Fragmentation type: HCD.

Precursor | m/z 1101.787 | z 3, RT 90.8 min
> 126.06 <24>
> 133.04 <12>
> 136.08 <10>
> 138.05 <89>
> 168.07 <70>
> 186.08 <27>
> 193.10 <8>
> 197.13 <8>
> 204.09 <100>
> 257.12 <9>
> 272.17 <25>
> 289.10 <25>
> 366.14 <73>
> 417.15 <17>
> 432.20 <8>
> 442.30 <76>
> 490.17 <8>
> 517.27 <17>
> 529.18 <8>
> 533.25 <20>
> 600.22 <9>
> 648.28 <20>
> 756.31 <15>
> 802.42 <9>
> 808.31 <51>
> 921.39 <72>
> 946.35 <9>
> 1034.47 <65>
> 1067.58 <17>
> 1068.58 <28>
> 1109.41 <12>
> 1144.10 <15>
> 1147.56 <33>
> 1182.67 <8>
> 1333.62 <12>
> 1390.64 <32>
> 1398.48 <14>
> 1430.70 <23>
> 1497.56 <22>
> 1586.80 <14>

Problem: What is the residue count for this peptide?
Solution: 27 residues.

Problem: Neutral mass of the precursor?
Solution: A neutral mass of 3302.339 Da follows from (m/z − 1.00728) × 3.

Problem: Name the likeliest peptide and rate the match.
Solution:
1) GYETDHQDYC(+57.02)EVC(+57.02)QQGGEIILC(+57.02)DTC(+57.02)PR | 0.99

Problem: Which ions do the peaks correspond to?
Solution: 272.17 = y2, 432.20 = y3, 533.25 = y4, 648.28 = y5, 808.31 = y6, 921.39 = y7, 1034.47 = y8, 1147.56 = y9, 1333.62 = y11, 1390.64 = y12, 946.35 = b8, 1109.41 = b9, 1398.48 = b11, 1497.56 = b12, 193.10 = a2, 417.15 = int(C(+57.02)QQ), 133.04 = imm. C(cam), 136.08 = imm. Y

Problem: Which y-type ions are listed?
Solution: y2, y3, y4, y5, y6, y7, y8, y9, y11 and y12.